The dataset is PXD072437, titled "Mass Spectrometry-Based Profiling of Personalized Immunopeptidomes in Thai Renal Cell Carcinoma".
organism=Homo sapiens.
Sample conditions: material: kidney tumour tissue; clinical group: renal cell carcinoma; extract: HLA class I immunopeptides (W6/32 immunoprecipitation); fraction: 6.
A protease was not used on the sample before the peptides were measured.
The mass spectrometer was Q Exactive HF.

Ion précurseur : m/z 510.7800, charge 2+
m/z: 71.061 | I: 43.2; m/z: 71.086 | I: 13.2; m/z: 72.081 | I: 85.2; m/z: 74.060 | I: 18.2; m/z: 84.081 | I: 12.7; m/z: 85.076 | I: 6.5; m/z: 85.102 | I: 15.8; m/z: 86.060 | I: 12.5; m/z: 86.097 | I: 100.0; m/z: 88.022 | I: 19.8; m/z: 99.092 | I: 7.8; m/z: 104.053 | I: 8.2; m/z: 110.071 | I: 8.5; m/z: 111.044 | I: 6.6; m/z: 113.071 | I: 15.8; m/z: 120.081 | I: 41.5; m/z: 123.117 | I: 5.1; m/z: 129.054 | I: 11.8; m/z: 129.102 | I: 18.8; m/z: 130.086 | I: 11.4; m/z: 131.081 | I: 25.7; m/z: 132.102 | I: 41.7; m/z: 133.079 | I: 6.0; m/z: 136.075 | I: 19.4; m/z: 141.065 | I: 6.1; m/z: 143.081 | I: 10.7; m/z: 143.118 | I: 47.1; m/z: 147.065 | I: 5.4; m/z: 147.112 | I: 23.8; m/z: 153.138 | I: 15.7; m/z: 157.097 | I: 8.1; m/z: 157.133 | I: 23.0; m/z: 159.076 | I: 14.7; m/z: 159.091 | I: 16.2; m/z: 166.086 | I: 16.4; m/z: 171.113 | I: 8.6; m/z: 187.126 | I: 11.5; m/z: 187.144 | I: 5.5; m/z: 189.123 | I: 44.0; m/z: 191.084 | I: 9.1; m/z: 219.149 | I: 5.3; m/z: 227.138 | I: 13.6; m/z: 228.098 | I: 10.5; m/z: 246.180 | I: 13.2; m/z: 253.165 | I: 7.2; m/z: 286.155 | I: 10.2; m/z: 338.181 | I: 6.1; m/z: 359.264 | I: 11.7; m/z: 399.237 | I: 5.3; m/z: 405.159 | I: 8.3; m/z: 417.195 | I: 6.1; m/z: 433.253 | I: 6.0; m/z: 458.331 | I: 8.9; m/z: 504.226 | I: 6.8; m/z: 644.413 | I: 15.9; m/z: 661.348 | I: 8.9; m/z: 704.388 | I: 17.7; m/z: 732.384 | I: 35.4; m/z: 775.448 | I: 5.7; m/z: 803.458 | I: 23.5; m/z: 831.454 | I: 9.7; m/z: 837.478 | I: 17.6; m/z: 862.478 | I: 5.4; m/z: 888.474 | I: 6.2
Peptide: GTSMWVLVK (99%)
PTMs: none
Error: -1.9 ppm
Matched intensity: 40%
Backbone bonds with an ion: 7 of 8
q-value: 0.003
Protein match: GPI inositol-deacylase (PGAP1, Q75T13)
Position in protein: 345-353
Organism: Homo sapiens
Neutral mass: 1019.545 Da
Annotated peaks:
mz,ion
72.081,V immonium
74.060,T immonium
84.081,K-NH3 immonium
86.097,L/I immonium
104.053,M immonium
129.102,y1-H2O
130.086,y1-NH3
131.081,a2
141.065,b2-H2O
147.112,y1
159.076,b2
159.091,W immonium
228.098,b3-H2O
246.180,y2
359.264,y3
399.237,WVL internal
405.159,SMW internal
417.195,MWV internal
458.331,y4
504.226,SMWV internal
644.413,y5
775.448,y6
862.478,y7